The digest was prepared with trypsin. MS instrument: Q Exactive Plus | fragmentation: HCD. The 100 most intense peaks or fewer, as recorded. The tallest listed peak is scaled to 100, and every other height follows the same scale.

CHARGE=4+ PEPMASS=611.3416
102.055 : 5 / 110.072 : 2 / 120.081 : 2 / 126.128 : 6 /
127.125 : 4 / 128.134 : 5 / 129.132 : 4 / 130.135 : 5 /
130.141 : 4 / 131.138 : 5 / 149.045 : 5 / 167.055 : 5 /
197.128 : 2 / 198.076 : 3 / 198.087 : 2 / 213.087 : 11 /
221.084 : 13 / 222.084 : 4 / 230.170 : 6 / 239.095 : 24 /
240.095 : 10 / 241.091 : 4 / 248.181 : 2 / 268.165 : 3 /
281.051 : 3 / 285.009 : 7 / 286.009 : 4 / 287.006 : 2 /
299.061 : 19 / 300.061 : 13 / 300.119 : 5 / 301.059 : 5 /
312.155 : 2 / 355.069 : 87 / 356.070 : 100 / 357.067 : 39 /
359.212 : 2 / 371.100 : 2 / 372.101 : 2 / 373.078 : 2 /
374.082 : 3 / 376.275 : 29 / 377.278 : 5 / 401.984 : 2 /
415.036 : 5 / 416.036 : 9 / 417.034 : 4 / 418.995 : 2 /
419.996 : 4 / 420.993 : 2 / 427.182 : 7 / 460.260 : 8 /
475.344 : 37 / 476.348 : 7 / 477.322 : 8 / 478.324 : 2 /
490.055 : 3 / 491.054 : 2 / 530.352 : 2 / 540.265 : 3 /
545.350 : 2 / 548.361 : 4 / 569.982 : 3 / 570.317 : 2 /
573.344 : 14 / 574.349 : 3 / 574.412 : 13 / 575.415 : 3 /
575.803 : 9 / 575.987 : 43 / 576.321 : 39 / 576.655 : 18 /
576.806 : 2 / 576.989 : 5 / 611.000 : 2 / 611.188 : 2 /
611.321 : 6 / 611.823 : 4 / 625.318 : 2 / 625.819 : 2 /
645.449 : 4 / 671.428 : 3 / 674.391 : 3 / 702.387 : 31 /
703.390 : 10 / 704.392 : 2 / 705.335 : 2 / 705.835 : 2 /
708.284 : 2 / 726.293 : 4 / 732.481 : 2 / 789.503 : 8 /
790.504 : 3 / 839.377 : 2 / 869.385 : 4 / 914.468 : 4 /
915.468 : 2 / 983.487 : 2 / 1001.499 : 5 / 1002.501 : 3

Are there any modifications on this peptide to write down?
Yes, list a TMT 6/10/11-plex tag on the N-terminus and a TMT 6/10/11-plex tag on K19.

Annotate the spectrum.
{"376.275": "y1", "475.344": "y2", "574.412": "y3", "645.449": "y4", "732.481": "y5", "789.503": "y6", "359.212": "b1", "460.260": "b2", "573.344": "b3", "702.387": "b4", "914.468": "b6", "1001.499": "b7", "983.487": "b7-18", "545.350": "a3", "674.391": "a4", "300.119": "int(PDS)", "312.155": "int(PDV)", "427.182": "int(PDVD)", "540.265": "int(PDVDL)", "102.055": "imm E", "230.170": "intact tag", "126.128": "reporter ion", "127.125": "reporter ion", "128.134": "reporter ion", "129.132": "reporter ion", "130.135": "reporter ion", "130.141": "reporter ion", "131.138": "reporter ion", "377.278": "y1 13C", "476.348": "y2 13C", "574.349": "b3 13C", "575.415": "y3 13C", "703.390": "b4 13C", "704.392": "b4 13C2", "790.504": "y6 13C", "915.468": "b6 13C", "1002.501": "b7 13C"}

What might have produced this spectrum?
(+229.16)-ETIEPDSPDVDLIGSAVVK(+229.16) (99%)